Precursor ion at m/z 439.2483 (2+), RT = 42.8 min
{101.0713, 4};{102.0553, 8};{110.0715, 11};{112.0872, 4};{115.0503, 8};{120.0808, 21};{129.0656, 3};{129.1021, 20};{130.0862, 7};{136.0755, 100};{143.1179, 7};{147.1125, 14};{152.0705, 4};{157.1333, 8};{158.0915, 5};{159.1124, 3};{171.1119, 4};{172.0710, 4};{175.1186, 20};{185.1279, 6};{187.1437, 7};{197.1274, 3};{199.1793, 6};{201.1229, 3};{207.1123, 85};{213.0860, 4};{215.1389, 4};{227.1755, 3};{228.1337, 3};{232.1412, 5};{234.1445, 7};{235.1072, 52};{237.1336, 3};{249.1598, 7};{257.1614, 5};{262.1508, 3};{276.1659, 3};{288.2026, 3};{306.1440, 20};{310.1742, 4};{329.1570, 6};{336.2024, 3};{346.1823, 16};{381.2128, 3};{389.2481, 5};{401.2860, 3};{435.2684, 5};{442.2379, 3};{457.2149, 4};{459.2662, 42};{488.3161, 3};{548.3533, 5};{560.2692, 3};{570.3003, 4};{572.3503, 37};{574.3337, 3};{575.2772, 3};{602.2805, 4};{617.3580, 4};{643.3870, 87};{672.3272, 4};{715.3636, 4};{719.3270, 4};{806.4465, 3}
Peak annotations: 175.12 y1 +R | 232.14 y2 +G | 346.18 y3 +N | 459.27 y4 +I | 572.35 y5 +L | 643.39 y6 +A | 806.45 y7 +Y | 235.11 b2 +AY | 306.14 b3 +A | 158.09 y1-NH3 | 329.16 y3-NH3 | 442.24 y4-NH3 | 207.11 a2 | 157.13 internal-AL-CO | 172.07 internal-NG | 185.13 internal-AL | 199.18 internal-LI-CO | 227.18 internal-LI | 228.13 internal-IN | 112.09 imm. R-NH3 | 136.08 imm. Y
Proposed peptides:
1) AYALINGR - 99%
PTMs: none | Calculated mass: 876.4818 Da | Mass error: +0.3 ppm | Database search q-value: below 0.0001 | Measured neutral mass: 876.482 Da

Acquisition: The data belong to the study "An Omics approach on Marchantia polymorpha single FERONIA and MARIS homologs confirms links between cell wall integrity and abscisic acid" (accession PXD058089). The sample is from Marchantia polymorpha. Conditions of this sample: run type: fraction series; material: thallus with rhizoids; pooled conditions: Tak-1, Tak-2, Mpfer-1, Mpmri-1; extract: strong cation exchange fractionation; fraction: SCX fraction 8. Protein digestion was performed with trypsin. The instrument was Q Exactive Plus, and the fragmentation method was HCD.